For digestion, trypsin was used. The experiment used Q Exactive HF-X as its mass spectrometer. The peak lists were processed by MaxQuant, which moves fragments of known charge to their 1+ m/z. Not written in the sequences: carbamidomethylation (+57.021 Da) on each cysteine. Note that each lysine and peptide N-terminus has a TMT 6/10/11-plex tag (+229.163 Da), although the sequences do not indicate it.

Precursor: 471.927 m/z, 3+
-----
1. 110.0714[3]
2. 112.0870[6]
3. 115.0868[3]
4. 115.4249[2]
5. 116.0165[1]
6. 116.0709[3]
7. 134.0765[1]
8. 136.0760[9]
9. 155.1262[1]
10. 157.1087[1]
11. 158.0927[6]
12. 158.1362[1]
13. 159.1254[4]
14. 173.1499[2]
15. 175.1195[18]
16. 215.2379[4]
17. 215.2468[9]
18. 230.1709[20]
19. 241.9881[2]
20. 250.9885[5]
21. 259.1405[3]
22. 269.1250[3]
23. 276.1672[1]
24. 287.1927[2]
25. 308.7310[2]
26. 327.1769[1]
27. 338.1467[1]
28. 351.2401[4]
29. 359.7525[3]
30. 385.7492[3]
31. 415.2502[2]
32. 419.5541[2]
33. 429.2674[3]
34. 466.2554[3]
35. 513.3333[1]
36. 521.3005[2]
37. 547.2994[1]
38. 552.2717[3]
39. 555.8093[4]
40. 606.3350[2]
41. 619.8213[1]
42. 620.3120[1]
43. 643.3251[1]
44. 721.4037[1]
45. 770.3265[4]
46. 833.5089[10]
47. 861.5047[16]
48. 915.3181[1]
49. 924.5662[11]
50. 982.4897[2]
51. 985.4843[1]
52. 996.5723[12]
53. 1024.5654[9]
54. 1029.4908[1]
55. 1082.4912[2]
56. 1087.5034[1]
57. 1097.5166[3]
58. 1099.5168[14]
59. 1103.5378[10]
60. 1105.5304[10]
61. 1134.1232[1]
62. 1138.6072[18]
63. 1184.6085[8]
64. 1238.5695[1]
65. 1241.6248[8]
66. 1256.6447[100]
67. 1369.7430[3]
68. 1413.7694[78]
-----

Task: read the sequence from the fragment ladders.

The neutral mass of the precursor (m/z 471.927, 3+) is 1412.759 Da.

From the C-terminus, the y series, with water plus one proton (19.018) as its origin:
y1 175.1195: +156.1017 = R
y2 276.1672: +101.0477 = T
y? 770.3265: +494.1593 = a gap (residues unknown)
Between the last y ion and the whole peptide (MH+): 643.44 = possibly G + K(+229.16), after taking off the terminal +229.16 (order not shown)

b series read N-terminus first; origin at a proton (1.007):
b1 287.1927: +286.1854 = G with the terminal +229.16
b? 861.5047: +574.3120 = a gap (residues unknown)
b? 1024.5654: +163.0607 = Y
b? 1138.6072: +114.0418 = N
From the last b ion up to MH+ less water: 257.15 = possibly R + T (order not shown)

The complement of y 770.3265 lies 357.25 from b 287.1927: K(+229.16)
The complement of y 770.3265 lies 217.06 from b 861.5047: possibly C(+57.02) + G (order not shown)

Together the steps give GK<217.06>YNTR, with each open stretch written as its mass.

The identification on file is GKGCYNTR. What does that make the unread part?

217.06: GC[Carbamidomethyl], 217.052 by calculation
Total: 1412.760 Da calculated, 1412.759 Da from the precursor.

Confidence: very high, 99%
Matched peaks:
112.0870: immonium R-NH3
136.0760: immonium Y
157.1087: y1-H2O
158.0927: y1-NH3
175.1195: y1
230.1709: tag ion
259.1405: y2-NH3
276.1672: y2
287.1927: b1
351.2401: b3^2
466.2554: prec-NH3^3
770.3265: y6
833.5089: a4
861.5047: b4
996.5723: a5
1024.5654: b5
1138.6072: b6
1413.7694: prec